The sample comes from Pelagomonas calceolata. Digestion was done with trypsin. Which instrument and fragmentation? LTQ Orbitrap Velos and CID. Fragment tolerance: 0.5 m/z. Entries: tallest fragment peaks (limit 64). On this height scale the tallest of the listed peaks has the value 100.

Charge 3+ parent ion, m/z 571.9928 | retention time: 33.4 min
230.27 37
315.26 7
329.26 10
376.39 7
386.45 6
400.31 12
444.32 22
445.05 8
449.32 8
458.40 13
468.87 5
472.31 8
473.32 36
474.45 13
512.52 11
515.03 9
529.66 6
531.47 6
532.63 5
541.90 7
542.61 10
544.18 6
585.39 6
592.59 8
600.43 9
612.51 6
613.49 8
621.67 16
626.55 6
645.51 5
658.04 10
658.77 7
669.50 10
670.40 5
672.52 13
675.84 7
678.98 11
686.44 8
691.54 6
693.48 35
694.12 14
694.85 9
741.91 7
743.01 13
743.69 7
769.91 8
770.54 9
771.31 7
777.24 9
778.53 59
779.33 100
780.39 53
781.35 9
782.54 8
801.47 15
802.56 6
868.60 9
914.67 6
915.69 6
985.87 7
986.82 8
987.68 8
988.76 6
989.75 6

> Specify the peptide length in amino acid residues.
11 residues.

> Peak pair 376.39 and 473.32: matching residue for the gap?
The gap comes to 96.93. The residue that fits is proline (P), residue mass 97.05.

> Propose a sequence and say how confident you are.
(+229.16)-VAMC(+57.02)SHLGRPK(+229.16), 0.99

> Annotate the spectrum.
b5 = 778.53 | y2 = 473.32 | y10^2 = 693.48 | b9^2 = 621.67 | b6^2 = 458.40 | y2+i = 474.45 | b2 or y5^2 = 400.31 | y7^2 = 512.52 | y9^2 = 658.04 | y4-NH3 = 669.50 | b1 = 329.26 | b7^2 = 515.03 | y8^2 = 592.59 | y4 = 686.44 | y1 = 376.39 | y3^2 = 315.26 | b3 = 531.47 | b4 = 691.54 | y4-NH3+i = 670.40 | y6^2 = 468.87